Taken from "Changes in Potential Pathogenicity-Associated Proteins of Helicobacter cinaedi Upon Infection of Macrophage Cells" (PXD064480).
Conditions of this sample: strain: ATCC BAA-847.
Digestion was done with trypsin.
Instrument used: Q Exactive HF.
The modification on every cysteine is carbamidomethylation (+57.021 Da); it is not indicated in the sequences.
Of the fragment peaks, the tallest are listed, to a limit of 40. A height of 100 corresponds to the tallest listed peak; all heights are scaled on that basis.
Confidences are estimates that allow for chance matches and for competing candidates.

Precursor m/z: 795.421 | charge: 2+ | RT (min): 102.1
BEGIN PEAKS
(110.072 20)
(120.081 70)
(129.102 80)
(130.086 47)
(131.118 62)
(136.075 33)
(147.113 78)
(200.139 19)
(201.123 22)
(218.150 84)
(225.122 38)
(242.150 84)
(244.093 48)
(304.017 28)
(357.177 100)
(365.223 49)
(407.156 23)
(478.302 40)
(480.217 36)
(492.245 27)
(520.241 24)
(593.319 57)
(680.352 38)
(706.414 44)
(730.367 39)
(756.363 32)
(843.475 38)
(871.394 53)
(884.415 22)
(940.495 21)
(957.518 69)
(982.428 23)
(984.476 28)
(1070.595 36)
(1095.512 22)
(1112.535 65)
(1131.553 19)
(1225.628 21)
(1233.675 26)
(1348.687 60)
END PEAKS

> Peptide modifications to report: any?
Modifications to report: none.

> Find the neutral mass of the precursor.
Take the m/z, subtract 1.00728, multiply what remains by 2, and you get 1588.827 Da.

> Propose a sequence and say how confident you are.
IQDYINHLDIFAK
Conf.: firm
Also possible: none in contention

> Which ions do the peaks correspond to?
110.072 is H immonium, 120.081 is F immonium, 129.102 is y1-H2O, 130.086 is y1-NH3, 136.075 is Y immonium, 147.113 is y1, 200.139 is y2-H2O, 201.123 is y2-NH3, 218.150 is y2, 225.122 is b2-NH3, 242.150 is b2, 244.093 is int QD, 357.177 is b3, 365.223 is y3, 407.156 is int QDY, 478.302 is y4, 480.217 is int NHLD, 492.245 is a4, 520.241 is b4, 593.319 is y5, 706.414 is y6, 730.367 is y12-NH3++, 843.475 is y7, 884.415 is b7, 940.495 is y8-NH3, 957.518 is y8, 1070.595 is y9, 1095.512 is b9-NH3, 1112.535 is b9, 1225.628 is b10, 1233.675 is y10, 1348.687 is y11

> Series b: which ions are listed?
b2, b3, b4, b7, b9 and b10.

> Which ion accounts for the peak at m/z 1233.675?
m/z 1233.675 is y10: the last 10 residues (YINHLDIFAK), charge 1+.

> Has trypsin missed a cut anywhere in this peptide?
There are none.

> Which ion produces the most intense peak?
The ion at m/z 357.177 is b3, corresponding to the first 3 residues (IQD), charge 1+.